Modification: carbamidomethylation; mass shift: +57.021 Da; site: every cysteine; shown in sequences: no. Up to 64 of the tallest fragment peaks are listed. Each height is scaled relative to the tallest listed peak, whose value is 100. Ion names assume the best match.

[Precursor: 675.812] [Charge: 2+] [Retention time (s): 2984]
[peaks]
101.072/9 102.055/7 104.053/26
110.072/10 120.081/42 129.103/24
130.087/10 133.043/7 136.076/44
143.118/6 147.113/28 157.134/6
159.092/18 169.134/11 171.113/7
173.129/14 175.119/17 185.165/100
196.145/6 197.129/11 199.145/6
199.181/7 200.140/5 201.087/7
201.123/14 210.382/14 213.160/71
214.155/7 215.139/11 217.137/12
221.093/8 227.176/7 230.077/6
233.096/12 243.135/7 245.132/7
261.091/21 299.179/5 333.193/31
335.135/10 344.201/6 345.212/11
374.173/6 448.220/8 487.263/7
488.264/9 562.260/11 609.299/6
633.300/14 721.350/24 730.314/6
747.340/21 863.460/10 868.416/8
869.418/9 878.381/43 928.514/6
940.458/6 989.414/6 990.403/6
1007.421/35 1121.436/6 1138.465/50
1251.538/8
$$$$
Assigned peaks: 147.113 is y1, 333.193 is y2, 448.220 is y3, 562.260 is y4, 633.300 is y5, 747.340 is y6, 374.173 is y6^2, 878.381 is y7, 1007.421 is y8, 1138.465 is y9, 1251.538 is y10, 213.160 is b2, 344.201 is b3, 129.103 is y1-H2O, 130.087 is y1-NH3, 730.314 is y6-NH3, 989.414 is y8-H2O, 990.403 is y8-NH3, 1121.436 is y9-NH3, 185.165 is a2, 217.137 is int(LM-CO), 230.077 is int(ND), 233.096 is int(ME-CO), 245.132 is int(LM), 261.091 is int(ME), 102.055 is immonium E, 104.053 is immonium M, 159.092 is immonium W
Proposed peptide: VLMEMNANDWK - high
Mods: none; Explained intensity: 60%; Cleavages seen: 10 of 10; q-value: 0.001; Residues the ladder does not order: none

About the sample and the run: Enzyme: trypsin. Instrument | Q Exactive HF.